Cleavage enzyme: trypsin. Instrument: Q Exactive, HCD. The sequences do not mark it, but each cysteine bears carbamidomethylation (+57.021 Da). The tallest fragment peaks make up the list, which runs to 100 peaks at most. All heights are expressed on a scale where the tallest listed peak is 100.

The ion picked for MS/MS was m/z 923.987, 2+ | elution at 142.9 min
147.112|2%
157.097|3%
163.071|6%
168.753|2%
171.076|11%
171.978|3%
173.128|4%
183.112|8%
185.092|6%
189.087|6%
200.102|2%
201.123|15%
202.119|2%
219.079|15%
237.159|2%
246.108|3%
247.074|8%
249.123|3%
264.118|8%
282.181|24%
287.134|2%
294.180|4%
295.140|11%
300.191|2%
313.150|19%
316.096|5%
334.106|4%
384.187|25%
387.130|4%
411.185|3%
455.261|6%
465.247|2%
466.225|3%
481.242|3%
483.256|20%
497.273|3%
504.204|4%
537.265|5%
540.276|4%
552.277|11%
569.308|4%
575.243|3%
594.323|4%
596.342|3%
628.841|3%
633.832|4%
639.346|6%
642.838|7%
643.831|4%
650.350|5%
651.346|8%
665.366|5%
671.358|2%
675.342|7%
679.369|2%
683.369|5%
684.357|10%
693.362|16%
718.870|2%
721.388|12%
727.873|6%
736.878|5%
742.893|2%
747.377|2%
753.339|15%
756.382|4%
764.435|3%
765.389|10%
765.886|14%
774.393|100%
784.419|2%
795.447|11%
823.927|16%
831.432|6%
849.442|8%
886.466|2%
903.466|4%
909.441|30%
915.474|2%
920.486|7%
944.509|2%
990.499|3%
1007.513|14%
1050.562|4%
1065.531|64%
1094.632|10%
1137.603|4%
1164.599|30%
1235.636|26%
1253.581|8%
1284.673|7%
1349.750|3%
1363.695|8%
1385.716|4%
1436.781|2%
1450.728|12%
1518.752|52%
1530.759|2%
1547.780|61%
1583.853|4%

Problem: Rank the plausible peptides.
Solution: ISVPSQAVGVRPSASFTSG
Probability correct: 99%

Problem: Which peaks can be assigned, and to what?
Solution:
774.393 → y(16) 2+
1065.531 → y(11)
1547.780 → y(16)
909.441 → y(9)
1164.599 → y(12)
1235.636 → y(13)
384.187 → PSQA internal
282.181 → b(3)-H2O
483.256 → PSQAV internal
313.150 → PSQ internal
823.927 → y(17) 2+
201.123 → b(2)
753.339 → y(8)
765.886 → y(16)-NH3 2+
1450.728 → y(15)
295.140 → PSQ-H2O internal
171.076 → TS-H2O internal
765.389 → y(16)-H2O 2+
1094.632 → b(11)
264.118 → y(3)
183.112 → b(2)-H2O
1363.695 → y(14)
189.087 → TS internal
185.092 → PS internal
163.071 → y(2)
683.369 → b(7)
665.366 → b(7)-H2O
540.276 → PSQAVG internal
594.323 → b(6)-H2O
173.128 → a(2)
1583.853 → b(16)
990.499 → y(10)-H2O
157.097 → VG internal
246.108 → y(3)-H2O
411.185 → y(4)
249.123 → FT internal
764.435 → b(8)-H2O
1349.750 → b(14)
596.342 → b(12) 2+
1436.781 → b(15)
915.474 → precursor-NH3 2+
1530.759 → y(16)-NH3
200.102 → QA internal
287.134 → SQA internal
300.191 → b(3)
886.466 → b(18) 2+

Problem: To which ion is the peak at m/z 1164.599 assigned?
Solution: You are looking at y(12) at m/z 1164.599, which corresponds to the last 12 residues (VGVRPSASFTSG), charge 1+.

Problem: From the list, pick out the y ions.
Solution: y2, y3, y4, y8, y9, y11, y12, y13, y14, y15, y16 and y17.

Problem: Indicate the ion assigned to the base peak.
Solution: The peak at m/z 774.393 belongs to y(16) 2+, i.e. the last 16 residues (PSQAVGVRPSASFTSG), charge 2+.